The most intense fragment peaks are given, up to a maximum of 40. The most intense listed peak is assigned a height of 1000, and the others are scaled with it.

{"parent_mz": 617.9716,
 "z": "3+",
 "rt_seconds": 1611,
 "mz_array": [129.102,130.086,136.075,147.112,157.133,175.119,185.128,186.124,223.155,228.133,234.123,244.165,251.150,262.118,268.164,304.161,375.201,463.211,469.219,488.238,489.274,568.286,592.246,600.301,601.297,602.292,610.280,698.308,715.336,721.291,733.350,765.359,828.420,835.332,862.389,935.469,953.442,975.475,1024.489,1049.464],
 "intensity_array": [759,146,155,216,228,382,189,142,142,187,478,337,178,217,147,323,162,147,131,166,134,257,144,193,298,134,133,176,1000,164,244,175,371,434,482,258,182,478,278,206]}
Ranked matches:
1) VPHAYPSSNAINNDQPK (probable, 90%)
PTMs: none | Calculated mass: 1850.8911 Da | Precursor error: +1.0 ppm | Explained intensity: 41% | Backbone bonds with an ion: 7 of 16 | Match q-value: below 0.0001 | Order not shown by the fragments: V1-Y5, P6-N9, N13-Q15
Peak assignments: 129.102: y1-H2O, 130.086: y1-NH3, 136.075: Imm-Y, 147.112: y1, 244.165: y2, 469.219: int(PHAY), 568.286: b5, 601.297: y5, 698.308: y6-NH3, 715.336: y6, 828.420: y7, 953.442: b9, 1024.489: b10

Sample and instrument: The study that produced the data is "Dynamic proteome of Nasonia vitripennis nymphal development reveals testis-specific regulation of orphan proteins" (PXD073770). The analysed material came from Nasonia vitripennis. Digestion: trypsin. These spectra were measured on Q Exactive HF.